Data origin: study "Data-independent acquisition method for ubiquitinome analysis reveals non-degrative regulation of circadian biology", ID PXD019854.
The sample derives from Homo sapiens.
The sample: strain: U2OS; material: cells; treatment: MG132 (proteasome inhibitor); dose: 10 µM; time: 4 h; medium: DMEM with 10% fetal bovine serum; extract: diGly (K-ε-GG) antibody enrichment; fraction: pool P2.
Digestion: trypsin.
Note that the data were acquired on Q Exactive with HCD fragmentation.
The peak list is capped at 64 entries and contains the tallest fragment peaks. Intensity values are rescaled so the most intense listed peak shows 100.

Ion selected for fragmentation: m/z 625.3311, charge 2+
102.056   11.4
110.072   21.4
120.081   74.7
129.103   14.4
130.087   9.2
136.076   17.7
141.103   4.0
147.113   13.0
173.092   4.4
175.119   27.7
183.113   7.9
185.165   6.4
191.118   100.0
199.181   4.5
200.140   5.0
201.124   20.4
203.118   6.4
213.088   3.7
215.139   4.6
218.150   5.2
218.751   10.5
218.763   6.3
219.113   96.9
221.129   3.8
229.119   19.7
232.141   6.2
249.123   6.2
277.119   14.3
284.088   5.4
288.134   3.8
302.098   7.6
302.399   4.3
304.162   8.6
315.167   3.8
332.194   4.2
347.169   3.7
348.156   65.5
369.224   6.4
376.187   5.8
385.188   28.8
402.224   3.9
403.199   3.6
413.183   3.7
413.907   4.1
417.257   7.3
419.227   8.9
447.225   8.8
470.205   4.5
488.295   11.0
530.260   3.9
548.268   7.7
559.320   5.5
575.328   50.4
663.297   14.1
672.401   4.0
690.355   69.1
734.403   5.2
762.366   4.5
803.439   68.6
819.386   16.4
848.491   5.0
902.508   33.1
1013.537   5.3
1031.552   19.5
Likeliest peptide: AFEVLDSAK[GG]R 99%
Molecular formula: C54H88N16O18
Mass error: +1.1 ppm
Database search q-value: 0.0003
Fragment ions: 175.119: y1; 417.257: y2; 488.295: y3; 575.328: y4; 690.355: y5; 803.439: y6; 402.224: y6++; 902.508: y7; 1031.552: y8; 219.113: b2; 348.156: b3; 447.225: b4; 762.366: b7; 1013.537: y8-H2O; 191.118: a2; 419.227: a4; 201.124: EV-CO internal; 229.119: EV internal; 249.123: FE-CO internal; 277.119: FE internal; 376.187: FEV internal; 102.056: Imm-E; 120.081: Imm-F